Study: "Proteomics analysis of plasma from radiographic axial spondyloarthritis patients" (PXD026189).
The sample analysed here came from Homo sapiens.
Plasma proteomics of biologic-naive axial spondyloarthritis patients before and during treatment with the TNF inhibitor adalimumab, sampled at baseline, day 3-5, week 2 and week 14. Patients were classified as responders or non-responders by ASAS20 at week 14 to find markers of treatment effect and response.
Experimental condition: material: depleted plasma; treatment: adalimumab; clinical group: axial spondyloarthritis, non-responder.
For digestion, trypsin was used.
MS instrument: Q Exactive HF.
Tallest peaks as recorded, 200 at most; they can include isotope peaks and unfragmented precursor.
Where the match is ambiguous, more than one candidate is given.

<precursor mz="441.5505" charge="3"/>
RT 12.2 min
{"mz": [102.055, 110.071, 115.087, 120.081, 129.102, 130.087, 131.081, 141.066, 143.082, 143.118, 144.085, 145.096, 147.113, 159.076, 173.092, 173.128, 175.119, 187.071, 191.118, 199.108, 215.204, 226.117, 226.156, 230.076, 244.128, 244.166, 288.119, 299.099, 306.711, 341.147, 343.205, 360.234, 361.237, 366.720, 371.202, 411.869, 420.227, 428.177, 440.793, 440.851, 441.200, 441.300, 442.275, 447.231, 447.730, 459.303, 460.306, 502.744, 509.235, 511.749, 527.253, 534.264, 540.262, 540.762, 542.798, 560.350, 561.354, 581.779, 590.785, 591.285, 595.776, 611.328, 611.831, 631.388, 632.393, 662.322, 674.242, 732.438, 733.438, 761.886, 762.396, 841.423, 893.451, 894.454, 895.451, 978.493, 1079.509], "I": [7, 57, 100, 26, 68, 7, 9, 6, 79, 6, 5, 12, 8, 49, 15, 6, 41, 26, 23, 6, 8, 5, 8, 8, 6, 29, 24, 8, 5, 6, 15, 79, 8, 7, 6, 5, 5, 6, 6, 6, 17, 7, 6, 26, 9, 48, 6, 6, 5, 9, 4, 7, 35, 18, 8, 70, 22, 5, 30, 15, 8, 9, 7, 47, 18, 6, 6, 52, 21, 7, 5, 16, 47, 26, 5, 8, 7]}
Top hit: unknown
Observed mass: 1321.630 Da